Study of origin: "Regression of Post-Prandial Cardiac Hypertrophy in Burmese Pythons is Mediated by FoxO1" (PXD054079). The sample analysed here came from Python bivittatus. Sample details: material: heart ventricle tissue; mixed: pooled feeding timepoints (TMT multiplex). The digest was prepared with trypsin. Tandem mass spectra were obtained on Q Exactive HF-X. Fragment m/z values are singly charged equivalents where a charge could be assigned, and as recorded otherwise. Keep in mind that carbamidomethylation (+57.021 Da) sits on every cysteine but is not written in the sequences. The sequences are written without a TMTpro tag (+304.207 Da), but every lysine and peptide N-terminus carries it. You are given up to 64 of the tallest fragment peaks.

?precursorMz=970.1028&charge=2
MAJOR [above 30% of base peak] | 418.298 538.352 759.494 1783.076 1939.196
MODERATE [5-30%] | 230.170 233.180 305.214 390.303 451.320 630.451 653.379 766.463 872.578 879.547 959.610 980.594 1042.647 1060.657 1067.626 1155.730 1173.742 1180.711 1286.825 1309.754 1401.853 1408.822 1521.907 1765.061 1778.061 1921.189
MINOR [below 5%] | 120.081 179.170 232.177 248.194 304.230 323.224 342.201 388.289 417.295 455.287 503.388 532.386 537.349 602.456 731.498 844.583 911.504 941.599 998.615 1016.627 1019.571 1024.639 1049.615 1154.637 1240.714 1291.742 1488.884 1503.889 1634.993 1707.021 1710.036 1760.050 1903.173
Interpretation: ILVELSTLLDSK [99%]
Chemical formula: C76[13C]14H157N15[15N]4O26
Monoisotopic mass: 1938.1898 Da
Precursor mass error: +0.6 ppm
Explained intensity: 79%
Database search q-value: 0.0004
From protein: Myoferlin isoform X1 (MYOF, A0A9F2WFG4)
Protein's organism: Python bivittatus
Order taken from the database: none
Peak labels:
1939.196 parent
418.298 b1
538.352 y2
759.494 b4
630.451 b3
653.379 y3
872.578 b5
305.214 whole tag
766.463 y4
390.303 a1
1067.626 y7
1309.754 y9
1042.647 b7-18
451.320 y1
1521.907 y11
1401.853 b10
1155.730 b8-18
959.610 b6
1180.711 y8
879.547 y5
980.594 y6
1408.822 y10
1286.825 b9
1060.657 b7
1173.742 b8
602.456 a3
1291.742 y9-18
941.599 b6-18
731.498 a4
503.388 a2
844.583 a5
1488.884 b11
342.201 int. LVE
1049.615 y7-18
1503.889 y11-18
455.287 int. LVEL